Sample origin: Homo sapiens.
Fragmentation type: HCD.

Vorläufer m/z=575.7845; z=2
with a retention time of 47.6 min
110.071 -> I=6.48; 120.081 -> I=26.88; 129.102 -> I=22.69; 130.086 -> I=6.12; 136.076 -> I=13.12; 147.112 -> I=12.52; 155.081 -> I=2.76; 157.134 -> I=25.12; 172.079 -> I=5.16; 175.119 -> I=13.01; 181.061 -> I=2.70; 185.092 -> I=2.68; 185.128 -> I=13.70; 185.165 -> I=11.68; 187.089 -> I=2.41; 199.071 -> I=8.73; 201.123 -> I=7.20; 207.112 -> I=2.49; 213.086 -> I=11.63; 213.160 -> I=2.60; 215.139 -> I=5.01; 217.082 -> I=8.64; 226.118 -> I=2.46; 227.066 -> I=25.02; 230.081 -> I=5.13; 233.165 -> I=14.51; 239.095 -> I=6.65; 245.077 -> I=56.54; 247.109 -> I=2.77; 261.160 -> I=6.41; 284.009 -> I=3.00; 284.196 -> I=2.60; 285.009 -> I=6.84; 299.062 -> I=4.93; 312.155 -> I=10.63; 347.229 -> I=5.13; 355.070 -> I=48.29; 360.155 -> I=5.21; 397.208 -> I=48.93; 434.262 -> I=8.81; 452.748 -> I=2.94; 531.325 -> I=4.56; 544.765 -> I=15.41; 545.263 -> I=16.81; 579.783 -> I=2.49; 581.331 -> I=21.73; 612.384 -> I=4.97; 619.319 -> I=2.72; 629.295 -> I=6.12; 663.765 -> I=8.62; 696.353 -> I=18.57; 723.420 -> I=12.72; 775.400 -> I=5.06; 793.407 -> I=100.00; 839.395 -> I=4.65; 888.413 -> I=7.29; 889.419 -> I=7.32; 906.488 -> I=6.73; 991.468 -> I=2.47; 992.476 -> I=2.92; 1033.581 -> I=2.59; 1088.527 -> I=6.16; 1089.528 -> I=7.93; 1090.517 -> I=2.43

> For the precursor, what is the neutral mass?
First m/z − 1.00728, then × 2: 1149.554 Da.

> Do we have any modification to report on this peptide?
No, none to report.

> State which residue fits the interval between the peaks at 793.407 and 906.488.
Taking the difference yields 113.081, in agreement with leucine or isoleucine (L/I), residue mass 113.084.

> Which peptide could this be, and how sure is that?
#1 EDIPDFSSLK [firm, 99%]

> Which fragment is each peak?
147.112 (y(1)), 347.229 (y(3)), 434.262 (y(4)), 581.331 (y(5)), 696.353 (y(6)), 793.407 (y(7)), 397.208 (y(7)++), 906.488 (y(8)), 245.077 (b(2)), 129.102 (y(1)-H2O), 130.086 (y(1)-NH3), 775.400 (y(7)-H2O), 227.066 (b(2)-H2O), 217.082 (a(2)), 185.092 (internal PD-CO), 201.123 (internal SL), 213.086 (internal PD), 360.155 (internal PDF), 120.081 (F immonium)

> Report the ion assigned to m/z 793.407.
The peak at m/z 793.407 belongs to y(7), i.e. the last 7 residues (PDFSSLK), charge 1+.